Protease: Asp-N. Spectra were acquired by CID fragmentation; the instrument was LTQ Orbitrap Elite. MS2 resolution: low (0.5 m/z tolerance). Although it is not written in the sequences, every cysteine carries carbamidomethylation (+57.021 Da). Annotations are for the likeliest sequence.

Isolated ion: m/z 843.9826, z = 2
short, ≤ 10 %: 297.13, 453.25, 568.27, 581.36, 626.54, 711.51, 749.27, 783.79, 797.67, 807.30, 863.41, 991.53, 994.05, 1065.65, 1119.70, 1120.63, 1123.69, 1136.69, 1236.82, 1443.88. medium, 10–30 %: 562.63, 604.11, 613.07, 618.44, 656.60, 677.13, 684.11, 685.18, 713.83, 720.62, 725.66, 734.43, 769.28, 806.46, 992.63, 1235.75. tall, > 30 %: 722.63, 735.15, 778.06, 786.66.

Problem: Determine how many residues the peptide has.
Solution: The peptide has 17 residues.

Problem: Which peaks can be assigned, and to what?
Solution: y8 at 735.15; y9 at 863.41; y10 at 991.53; y15 at 1443.88; y15++ at 722.63; y16++ at 786.66; b6 at 568.27; b10 at 1065.65; b11 at 1136.69; b12 at 1235.75; b12++ at 618.44; b13++ at 684.11; b14++ at 734.43; b15++ at 778.06; b8-H2O at 806.46; y11 or b11-NH3 at 1119.70; b8-H2O isotope at 807.30; b12 isotope at 1236.82

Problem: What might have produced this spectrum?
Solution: DKPAGVKKKIAVMTSGG
How sure: very high